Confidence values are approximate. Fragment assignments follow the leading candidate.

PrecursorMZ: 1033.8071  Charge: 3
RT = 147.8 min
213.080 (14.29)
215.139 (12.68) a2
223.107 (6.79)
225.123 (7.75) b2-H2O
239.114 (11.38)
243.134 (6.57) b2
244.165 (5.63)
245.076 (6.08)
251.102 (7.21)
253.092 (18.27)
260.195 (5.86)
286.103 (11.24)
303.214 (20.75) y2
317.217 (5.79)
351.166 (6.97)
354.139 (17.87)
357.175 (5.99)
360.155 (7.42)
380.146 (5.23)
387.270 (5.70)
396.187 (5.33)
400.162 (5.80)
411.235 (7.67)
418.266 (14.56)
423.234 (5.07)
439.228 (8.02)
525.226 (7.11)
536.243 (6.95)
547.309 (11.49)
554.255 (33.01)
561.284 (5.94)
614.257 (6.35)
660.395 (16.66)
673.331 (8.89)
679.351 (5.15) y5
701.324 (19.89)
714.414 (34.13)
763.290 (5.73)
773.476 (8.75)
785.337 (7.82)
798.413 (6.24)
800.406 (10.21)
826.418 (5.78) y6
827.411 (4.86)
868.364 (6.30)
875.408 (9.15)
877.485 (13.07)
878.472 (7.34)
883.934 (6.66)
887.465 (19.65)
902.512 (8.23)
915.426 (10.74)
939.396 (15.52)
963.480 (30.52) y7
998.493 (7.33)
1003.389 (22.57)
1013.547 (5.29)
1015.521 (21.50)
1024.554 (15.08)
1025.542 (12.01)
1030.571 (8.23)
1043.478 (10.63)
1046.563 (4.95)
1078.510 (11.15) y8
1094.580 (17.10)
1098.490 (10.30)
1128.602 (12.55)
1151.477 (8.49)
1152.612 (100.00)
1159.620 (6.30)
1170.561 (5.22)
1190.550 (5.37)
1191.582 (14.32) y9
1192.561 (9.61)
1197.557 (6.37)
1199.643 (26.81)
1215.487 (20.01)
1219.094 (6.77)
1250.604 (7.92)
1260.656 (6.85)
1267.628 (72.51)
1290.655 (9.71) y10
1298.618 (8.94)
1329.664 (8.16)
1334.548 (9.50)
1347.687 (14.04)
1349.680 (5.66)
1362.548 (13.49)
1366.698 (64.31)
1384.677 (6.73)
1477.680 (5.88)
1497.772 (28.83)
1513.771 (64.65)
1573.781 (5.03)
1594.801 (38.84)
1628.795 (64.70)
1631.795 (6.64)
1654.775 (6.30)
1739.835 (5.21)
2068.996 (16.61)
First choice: ELGSEC(cam)GVEFDEENTLVIDHFNFDKR 0.90
Mods: carbamidomethylation on C6; Precursor mass error: +2.2 ppm; Matched intensity: 9%; From protein: Dolichyl-diphosphooligosaccharide--protein glycosyltransferase 48 kDa subunit (G4V7R9); Residues: 117-142; Neutral mass: 3098.399 Da; Order taken from the database: E1-L2, G3-L16, N22-D24, K25-R26

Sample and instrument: The sample analysed here came from Schistosoma mansoni. Conditions of this sample: material: male head; time: adult, 45 days after mouse infection; sex: male. Proteins were digested with trypsin.